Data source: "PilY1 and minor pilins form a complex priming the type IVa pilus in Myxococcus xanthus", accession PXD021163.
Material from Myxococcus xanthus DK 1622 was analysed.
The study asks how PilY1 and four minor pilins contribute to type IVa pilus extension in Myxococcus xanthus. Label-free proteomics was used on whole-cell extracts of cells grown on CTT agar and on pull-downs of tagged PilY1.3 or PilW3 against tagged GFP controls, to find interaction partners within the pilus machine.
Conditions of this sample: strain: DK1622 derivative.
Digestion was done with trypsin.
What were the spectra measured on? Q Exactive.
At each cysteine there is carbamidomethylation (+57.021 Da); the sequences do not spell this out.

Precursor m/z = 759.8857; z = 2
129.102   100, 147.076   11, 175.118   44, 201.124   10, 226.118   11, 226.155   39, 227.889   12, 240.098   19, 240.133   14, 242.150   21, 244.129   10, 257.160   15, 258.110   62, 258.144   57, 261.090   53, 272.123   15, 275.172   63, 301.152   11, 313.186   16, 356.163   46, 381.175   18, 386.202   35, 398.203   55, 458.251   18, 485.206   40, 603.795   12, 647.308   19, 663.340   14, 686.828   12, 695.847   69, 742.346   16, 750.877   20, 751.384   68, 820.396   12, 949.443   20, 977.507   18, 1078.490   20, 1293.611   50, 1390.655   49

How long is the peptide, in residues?
The peptide is 12 residues long.

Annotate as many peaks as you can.
175.118: y1 +R | 458.251: y3 +PW | 820.396: y6 +QSF | 949.443: y7 +E | 1078.490: y8 +E | 603.795: y9++ +K | 1293.611: y10 +S | 647.308: y10++ | 1390.655: y11 +P | 695.847: y11++ | 226.155: b2 +KP | 313.186: b3 +S | 686.828: y11-H2O++ | 750.877: precursor-H2O++ | 751.384: precursor-NH3++

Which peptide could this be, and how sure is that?
KPSKEEQSFPWR
Posterior probability: 0.99

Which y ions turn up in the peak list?
y1, y3, y6, y7, y8, y9, y10 and y11.

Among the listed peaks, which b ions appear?
b2 and b3.